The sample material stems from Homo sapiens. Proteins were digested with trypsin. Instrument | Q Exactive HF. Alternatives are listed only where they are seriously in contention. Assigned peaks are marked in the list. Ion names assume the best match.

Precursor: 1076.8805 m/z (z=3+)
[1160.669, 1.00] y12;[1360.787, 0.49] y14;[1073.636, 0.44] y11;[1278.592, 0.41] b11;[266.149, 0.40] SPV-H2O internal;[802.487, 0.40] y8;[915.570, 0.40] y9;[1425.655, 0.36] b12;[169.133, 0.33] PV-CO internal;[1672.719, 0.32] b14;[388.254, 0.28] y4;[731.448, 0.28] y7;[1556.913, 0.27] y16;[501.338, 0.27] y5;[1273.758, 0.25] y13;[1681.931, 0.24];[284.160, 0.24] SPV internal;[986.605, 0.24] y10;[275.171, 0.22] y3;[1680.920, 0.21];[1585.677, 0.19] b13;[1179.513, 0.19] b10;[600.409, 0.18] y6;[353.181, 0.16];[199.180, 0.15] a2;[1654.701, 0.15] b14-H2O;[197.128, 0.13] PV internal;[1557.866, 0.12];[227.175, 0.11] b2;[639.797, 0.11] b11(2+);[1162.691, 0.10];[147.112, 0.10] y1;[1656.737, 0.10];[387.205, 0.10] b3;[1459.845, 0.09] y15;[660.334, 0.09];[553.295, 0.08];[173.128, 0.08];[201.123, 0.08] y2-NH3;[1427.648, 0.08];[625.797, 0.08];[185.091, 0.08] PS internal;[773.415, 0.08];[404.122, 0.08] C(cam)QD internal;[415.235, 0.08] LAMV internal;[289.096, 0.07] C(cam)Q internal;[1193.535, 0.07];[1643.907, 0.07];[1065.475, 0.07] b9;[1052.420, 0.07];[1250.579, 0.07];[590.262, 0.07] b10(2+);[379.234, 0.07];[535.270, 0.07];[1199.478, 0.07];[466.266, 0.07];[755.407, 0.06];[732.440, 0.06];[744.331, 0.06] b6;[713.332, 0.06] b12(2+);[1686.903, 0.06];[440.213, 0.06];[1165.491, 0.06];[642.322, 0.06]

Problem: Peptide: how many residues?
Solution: Number of residues: 30.

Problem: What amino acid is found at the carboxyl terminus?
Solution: K, that is, lysine.

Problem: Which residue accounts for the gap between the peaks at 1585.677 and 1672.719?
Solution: Delta = 87.042; match: serine (S) (residue mass 87.032).

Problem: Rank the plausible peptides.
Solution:
1) ILC(cam)QDNPSHNVFC(cam)SPVSISSALAMVLLGAK | 0.99

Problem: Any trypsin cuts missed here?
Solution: The peptide contains none.

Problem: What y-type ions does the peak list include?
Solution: y1, y3, y4, y5, y6, y7, y8, y9, y10, y11, y12, y13, y14, y15 and y16.

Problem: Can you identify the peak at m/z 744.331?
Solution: m/z 744.331, ion b6, the first 6 residues (ILCQDN), charge 1+.

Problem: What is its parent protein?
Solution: Serpin B9 (SERPINB9, P50453), residues 18 to 47.